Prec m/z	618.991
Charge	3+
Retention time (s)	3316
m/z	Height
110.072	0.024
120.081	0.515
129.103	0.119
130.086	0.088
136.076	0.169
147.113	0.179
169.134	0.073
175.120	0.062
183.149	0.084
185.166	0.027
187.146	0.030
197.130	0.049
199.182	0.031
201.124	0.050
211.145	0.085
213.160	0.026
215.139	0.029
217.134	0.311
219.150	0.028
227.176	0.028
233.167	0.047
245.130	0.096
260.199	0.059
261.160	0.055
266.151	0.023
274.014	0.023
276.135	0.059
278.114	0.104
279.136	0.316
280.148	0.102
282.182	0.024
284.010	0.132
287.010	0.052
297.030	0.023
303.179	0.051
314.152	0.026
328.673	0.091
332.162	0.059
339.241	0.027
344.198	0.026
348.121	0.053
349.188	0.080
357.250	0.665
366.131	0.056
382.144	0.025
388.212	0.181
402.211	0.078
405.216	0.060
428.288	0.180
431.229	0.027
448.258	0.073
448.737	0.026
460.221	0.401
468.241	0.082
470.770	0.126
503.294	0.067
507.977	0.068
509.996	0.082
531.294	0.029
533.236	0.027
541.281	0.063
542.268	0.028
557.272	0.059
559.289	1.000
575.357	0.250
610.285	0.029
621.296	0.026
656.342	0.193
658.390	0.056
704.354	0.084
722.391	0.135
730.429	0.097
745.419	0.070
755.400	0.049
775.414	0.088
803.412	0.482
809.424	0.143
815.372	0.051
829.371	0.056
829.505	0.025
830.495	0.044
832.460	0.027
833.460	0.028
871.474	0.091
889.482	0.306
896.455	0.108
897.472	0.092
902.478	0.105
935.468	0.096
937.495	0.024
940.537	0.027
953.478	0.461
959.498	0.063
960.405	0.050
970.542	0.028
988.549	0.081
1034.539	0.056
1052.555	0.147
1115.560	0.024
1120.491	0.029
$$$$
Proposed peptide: VPSFQPFVGSSM[+15.9949]FAPLK (highly likely)
Molecular formula: C88H131N19O23S
Share of listed intensity explained: 70%
Backbone bonds with an ion: 14 of 16
Source protein: Mediator of RNA polymerase II transcription subunit 13-like (MED13L, Q71F56)
Residues: 938-954
Species: Homo sapiens
Precursor neutral mass: 1853.951 Da
Order taken from the database: V1-P2, S3-F4
Peak identities: 559.289 [b5], 357.250 [y3], 120.081 [immonium F], 803.412 [b7], 953.478 [y9], 460.221 [internal PSFQ], 217.134 [internal PF-CO], 889.482 [y9-CH4SO], 575.357 [y5], 656.342 [b6], 428.288 [y4], 147.113 [y1], 1052.555 [y10], 809.424 [y7], 722.391 [y6], 129.103 [y1-H2O], 896.455 [y8], 902.478 [b8], 245.130 [internal PF], 935.468 [y9-H2O], 775.414 [a7], 130.086 [y1-NH3], 211.145 [internal PL], 183.149 [internal PL-CO], 704.354 [y13-NH3 2+], 468.241 [y9-H2O 2+], 988.549 [y10-CH4SO], 169.134 [a2], 541.281 [b5-H2O], 959.498 [b9], 405.216 [y7 2+], 332.162 [internal PSF], 260.199 [y2], 557.272 [internal PSFQP], 276.135 [internal FQ], 1034.539 [y10-H2O], 658.390 [y6-CH4SO], 197.130 [b2], 531.294 [a5], 833.460 [y8-CH4SO iso1], 832.460 [y8-CH4SO], 431.229 [b4], 339.241 [y3-H2O], 448.737 [y8 2+], 344.198 [internal PFV], 314.152 [internal PSF-H2O], 382.144 [internal SM[+15.9949]F], 282.182 [internal APL], 1115.560 [b11-H2O], 266.151 [b3-H2O]

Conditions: Sampled organism(s): Homo sapiens. Protein digestion was performed with trypsin. Fragmented by HCD.